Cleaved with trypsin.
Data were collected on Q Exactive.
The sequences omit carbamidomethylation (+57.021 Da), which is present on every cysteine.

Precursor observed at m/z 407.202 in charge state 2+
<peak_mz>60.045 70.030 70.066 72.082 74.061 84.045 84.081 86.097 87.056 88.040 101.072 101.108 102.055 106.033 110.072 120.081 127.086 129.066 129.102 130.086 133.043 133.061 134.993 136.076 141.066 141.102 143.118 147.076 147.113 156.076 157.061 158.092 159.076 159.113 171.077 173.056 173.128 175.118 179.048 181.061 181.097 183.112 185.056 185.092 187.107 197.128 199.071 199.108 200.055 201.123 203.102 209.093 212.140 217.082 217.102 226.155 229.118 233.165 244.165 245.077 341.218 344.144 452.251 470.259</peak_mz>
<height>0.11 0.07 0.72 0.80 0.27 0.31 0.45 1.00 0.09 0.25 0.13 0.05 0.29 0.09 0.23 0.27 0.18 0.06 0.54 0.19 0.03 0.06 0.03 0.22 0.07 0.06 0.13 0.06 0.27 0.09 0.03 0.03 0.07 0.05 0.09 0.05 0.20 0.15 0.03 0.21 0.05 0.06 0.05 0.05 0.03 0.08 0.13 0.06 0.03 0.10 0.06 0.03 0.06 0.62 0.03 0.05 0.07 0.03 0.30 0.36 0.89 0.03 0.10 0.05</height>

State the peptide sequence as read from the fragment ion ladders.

The precursor's neutral mass is 812.389 Da, given m/z 407.202 and charge 2+.

Stepping through the y ions from the C-terminus, beginning from water plus a proton (19.018):
y1 147.113: +128.095 = K
y2 244.165: +97.052 = P
y3 341.218: +97.053 = P
y4 470.259: +129.041 = E
Delta mass, final y ion to intact peptide (MH+): 343.14 = a gap (residues unknown)

The b ladder begins at 1.007 (a proton) and is read from the N-terminus:
b2 245.077: +244.070 = perhaps D + E, or M(+15.99) + P (order unknown)
b3 344.144: +99.067 = V

Together the steps give [244.070]VEPPK, with each open stretch written as its mass.

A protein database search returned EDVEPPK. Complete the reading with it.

ED accounts for the 244.070 gap (calc. 244.070).
Whole peptide: calculated 812.392 Da, measured 812.389.

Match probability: 0.99
Fragment ions: immonium P 70.07, immonium V 72.08, immonium E-H2O 84.05, immonium K-NH3 84.08, immonium D 88.04, immonium K 101.11, a1 102.06, y1-H2O 129.10, y1-NH3 130.09, y1 147.11, internal VE-CO 201.12, a2 217.08, y2-H2O 226.16, internal VE 229.12, y2 244.17, b2 245.08, y3 341.22, b3 344.14, y4-H2O 452.25, y4 470.26